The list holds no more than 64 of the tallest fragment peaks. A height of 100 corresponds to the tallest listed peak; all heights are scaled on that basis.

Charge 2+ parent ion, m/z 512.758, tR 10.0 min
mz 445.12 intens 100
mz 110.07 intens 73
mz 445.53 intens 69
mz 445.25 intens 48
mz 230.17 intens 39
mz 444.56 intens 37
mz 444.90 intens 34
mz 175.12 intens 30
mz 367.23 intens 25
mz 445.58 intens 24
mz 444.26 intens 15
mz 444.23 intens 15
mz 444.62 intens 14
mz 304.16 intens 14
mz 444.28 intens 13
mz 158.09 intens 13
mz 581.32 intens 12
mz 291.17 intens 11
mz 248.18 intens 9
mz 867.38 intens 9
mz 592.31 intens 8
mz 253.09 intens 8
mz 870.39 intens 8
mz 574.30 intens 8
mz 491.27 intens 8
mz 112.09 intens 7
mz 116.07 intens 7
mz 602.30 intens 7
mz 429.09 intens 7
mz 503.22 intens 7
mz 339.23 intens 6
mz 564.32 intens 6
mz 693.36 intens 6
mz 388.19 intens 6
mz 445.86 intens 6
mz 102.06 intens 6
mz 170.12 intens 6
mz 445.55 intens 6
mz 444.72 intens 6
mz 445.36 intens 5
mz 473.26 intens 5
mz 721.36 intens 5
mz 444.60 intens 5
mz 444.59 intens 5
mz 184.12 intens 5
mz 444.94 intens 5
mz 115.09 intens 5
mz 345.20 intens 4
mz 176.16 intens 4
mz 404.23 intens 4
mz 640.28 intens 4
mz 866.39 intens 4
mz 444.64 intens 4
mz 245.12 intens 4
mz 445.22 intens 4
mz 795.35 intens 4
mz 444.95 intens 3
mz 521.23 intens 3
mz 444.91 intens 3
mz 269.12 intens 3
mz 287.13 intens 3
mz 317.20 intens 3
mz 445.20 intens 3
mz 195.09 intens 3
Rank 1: (tmt)-SSSTEER
Assignment confidence: good
Also possible: none
Mods: a TMT 6/10/11-plex tag on the N-terminus; Molecular formula: C37[13C]4H70N11[15N]O18; Calculated monoisotopic mass: 1023.5036 Da; Bond coverage: 6 of 6; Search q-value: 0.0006; Neutral mass: 1023.501 Da; Cleavage: one end was not made by the enzyme; Stretches of unproven order: none
Peak annotations: 230.17 -> intact tag; 175.12 -> y1; 304.16 -> y2; 158.09 -> y1-NH3; 592.31 -> b4; 574.30 -> b4-H2O; 491.27 -> b3; 112.09 -> immonium R-NH3; 564.32 -> a4; 693.36 -> a5; 102.06 -> immonium E; 473.26 -> b3-H2O; 721.36 -> b5; 404.23 -> b2; 287.13 -> y2-NH3; 317.20 -> b1

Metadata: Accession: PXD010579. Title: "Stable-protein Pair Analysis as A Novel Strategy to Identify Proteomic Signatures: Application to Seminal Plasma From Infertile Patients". Taxon: Homo sapiens. Proteolysis: trypsin. The measurements used LTQ Orbitrap Velos as the mass spectrometer and HCD for fragmentation.